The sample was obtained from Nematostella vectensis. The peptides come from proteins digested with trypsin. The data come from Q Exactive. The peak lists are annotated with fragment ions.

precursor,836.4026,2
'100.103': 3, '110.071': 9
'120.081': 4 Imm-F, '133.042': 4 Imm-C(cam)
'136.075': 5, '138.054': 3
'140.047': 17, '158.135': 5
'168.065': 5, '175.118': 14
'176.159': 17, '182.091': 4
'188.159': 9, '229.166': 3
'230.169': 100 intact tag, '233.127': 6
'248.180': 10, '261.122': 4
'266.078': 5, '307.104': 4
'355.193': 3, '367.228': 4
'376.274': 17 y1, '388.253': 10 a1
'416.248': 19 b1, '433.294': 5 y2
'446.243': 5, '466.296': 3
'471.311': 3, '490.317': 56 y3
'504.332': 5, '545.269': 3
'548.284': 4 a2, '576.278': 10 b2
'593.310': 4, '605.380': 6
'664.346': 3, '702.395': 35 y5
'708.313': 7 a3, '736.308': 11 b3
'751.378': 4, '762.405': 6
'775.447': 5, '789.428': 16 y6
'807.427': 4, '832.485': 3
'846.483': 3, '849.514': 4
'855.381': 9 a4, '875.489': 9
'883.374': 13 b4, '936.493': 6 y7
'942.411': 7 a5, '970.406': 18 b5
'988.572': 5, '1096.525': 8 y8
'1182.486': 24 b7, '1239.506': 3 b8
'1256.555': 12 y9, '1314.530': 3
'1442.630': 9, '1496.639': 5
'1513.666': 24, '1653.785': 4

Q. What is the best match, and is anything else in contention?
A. (tmt)-WC(cam)C(cam)FSPDGGK(tmt) (confidence 99%)

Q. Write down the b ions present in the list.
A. b1, b2, b3, b4, b5, b7 and b8.